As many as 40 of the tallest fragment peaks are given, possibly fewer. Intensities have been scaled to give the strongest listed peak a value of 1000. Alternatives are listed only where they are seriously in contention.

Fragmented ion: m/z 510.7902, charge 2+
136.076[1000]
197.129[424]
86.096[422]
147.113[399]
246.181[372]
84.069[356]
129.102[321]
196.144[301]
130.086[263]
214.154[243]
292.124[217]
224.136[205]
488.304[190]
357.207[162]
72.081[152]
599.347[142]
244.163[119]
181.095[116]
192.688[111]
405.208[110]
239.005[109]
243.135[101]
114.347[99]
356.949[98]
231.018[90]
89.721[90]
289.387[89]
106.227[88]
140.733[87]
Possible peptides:
1. QLYQLEVK: leaning, 65%
2. QIYQLEVK: doubtful, 30%
The sequence fits with Ile and with Leu.
Assigned peaks, taking the likeliest candidate: 72.081 imm V, 86.096 imm L/I, 129.102 y1-H2O, 130.086 y1-NH3, 136.076 imm Y, 147.113 y1, 214.154 a2, 224.136 b2-H2O, 243.135 int(LE), 246.181 y2, 357.207 y3-H2O, 405.208 b3, 488.304 y4, 599.347 y5-NH3

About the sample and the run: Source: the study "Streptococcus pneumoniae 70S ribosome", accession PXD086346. Taxon: Streptococcus pneumoniae TIGR4. Sample details: strain: TIGR4; material: purified 70S ribosome; extract: in-gel trypsin digest, three gel slices. The digest was prepared with trypsin. Spectra were acquired on Q Exactive HF.